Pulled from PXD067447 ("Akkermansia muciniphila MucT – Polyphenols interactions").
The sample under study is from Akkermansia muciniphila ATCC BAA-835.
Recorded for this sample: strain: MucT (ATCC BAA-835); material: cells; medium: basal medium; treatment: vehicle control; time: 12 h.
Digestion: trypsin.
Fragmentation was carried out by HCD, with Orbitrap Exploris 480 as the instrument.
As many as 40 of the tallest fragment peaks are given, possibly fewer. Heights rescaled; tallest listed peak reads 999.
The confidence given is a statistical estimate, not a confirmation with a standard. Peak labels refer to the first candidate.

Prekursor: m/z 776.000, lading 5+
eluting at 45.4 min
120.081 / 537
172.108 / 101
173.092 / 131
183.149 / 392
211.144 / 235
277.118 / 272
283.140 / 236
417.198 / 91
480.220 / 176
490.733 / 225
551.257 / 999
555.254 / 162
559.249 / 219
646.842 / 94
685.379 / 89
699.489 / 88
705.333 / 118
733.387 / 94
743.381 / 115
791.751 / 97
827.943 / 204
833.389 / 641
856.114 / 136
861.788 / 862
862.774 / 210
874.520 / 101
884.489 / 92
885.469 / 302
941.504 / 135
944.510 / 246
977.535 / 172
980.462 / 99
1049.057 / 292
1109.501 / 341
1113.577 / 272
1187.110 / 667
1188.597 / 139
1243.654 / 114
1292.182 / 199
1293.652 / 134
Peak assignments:
| m/z | ion |
|---|---|
| 120.081 | imm. F |
| 183.149 | internal PI-CO |
| 211.144 | internal PI |
| 277.118 | internal FE |
| 283.140 | internal PGQ |
| 417.198 | b8²⁺ |
| 480.220 | b4 |
| 490.733 | b9²⁺ |
| 551.257 | b5 |
| 555.254 | b10²⁺ |
| 559.249 | internal PGQFE |
| 685.379 | y11²⁺ |
| 705.333 | b7 |
| 743.381 | b14-H2O²⁺ |
| 791.751 | y20³⁺ |
| 827.943 | y14²⁺ |
| 833.389 | b8 |
| 861.788 | y22³⁺ |
| 874.520 | y7 |
| 884.489 | y15²⁺ |
| 885.469 | y23³⁺ |
| 941.504 | y16²⁺ |
| 980.462 | b9 |
| 1049.057 | y18²⁺ |
| 1109.501 | b10 |
| 1113.577 | y19²⁺ |
| 1187.110 | y20²⁺ |
| 1243.654 | y21²⁺ |
| 1292.182 | y22²⁺ |
Rank 1: HNEVAPGQFEIAPIFESQNLAVDHNMLVMEVLRK [confident]
Cleavages seen: 17 of 33
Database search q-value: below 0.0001
Source protein: Glutamine synthetase catalytic region (Amuc_1258, B2URJ8)
Location: 278-311